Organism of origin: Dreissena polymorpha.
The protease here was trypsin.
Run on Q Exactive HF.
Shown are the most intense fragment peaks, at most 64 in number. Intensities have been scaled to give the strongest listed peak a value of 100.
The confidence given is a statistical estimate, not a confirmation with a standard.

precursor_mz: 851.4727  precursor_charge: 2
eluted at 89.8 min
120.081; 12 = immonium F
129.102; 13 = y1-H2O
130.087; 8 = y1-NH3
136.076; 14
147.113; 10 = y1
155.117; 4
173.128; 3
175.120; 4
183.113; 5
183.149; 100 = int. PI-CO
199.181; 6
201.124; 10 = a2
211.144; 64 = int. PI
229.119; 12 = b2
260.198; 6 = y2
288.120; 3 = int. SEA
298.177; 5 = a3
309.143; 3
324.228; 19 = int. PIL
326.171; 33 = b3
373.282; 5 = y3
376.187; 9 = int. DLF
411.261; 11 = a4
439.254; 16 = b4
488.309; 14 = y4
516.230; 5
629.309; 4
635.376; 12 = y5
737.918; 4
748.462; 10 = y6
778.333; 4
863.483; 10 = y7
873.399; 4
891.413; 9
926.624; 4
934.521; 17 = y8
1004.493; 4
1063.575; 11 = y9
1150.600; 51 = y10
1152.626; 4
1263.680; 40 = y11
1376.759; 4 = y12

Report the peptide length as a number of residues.
A total of 15 residues.

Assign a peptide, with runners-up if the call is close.
LDPILSEADLFDLIK, almost certain

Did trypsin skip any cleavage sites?
Zero missed sites.

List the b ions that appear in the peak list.
b2, b3 and b4.